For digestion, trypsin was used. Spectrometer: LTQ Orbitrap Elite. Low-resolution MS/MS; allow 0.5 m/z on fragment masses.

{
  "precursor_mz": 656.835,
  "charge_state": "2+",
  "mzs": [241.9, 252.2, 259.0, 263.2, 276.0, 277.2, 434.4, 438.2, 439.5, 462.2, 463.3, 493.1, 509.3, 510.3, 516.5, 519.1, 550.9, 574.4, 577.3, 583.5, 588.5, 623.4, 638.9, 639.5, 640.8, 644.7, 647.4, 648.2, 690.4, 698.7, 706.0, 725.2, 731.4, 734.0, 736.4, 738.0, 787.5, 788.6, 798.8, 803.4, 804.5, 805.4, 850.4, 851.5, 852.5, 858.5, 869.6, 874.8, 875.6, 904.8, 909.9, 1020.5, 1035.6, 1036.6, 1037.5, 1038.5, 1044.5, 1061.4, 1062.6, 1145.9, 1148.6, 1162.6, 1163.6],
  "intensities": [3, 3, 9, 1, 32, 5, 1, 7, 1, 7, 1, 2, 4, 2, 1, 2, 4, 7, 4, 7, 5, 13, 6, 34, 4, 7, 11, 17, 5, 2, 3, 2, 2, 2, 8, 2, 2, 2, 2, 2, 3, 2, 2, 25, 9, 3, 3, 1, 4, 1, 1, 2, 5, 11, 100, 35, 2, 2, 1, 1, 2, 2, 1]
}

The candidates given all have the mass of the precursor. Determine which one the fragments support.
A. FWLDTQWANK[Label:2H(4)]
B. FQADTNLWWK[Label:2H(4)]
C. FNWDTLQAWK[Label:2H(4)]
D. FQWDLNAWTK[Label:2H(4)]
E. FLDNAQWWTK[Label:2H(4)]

(D)
The number of matched b and y ions is 2 for A, 7 for B, 2 for C, 17 for D and 6 for E.

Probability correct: 99%
Annotated peaks: 252.2 = y2, 259.0 = b2-17, 276.0 = b2, 438.2 = y3, 462.2 = b3, 463.3 = b3 M+1, 509.3 = y4, 577.3 = b4, 583.5 = y9^2, 623.4 = y5, 690.4 = b5, 736.4 = y6, 787.5 = b6-17, 804.5 = b6, 805.4 = b6 M+1, 851.5 = y7, 852.5 = y7 M+1, 858.5 = b7-17, 1020.5 = y8-17, 1037.5 = y8, 1038.5 = y8 M+1, 1044.5 = b8-17, 1061.4 = b8, 1062.6 = b8 M+1, 1162.6 = b9, 1163.6 = b9 M+1